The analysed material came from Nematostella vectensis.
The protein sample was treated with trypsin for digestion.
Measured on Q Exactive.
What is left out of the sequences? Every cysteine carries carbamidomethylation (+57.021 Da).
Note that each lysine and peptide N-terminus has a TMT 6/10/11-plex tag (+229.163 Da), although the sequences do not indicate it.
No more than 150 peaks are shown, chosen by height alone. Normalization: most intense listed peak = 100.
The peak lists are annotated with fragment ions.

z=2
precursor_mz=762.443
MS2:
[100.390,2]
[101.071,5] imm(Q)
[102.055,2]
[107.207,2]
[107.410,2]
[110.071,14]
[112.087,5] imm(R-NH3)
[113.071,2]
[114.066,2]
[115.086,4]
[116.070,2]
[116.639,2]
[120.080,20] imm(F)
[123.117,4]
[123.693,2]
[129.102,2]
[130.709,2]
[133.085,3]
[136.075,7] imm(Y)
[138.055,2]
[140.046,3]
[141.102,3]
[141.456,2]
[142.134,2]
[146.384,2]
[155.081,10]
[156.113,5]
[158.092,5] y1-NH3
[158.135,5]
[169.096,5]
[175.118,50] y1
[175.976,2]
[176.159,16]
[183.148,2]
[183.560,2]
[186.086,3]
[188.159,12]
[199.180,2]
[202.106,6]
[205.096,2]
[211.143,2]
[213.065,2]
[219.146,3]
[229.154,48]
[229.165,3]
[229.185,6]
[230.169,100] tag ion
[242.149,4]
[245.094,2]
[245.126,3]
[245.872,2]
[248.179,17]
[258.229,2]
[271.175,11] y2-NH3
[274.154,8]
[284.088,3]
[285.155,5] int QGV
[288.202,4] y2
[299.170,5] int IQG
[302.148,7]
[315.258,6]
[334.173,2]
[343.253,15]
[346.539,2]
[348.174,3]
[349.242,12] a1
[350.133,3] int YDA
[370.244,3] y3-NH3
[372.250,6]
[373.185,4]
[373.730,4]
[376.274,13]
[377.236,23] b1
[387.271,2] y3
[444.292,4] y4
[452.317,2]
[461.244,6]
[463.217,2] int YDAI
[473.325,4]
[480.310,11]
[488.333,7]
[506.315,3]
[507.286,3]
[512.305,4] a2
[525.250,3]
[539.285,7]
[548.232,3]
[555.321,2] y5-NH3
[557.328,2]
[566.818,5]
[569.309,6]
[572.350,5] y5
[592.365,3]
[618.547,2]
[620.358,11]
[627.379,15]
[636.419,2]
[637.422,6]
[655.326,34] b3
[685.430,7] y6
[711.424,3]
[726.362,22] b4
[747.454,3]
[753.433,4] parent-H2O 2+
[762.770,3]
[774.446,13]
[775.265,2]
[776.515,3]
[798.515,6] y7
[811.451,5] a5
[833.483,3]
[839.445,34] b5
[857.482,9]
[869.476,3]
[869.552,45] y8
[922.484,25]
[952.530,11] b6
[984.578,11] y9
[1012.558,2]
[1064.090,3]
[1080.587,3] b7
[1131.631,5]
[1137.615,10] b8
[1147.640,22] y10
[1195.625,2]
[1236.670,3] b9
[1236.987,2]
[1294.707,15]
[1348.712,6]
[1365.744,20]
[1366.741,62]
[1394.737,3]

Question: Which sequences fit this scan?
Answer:
#1 FYDAIIQGVLR (confidence 99%)

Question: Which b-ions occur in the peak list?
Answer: b1, b3, b4, b5, b6, b7, b8 and b9.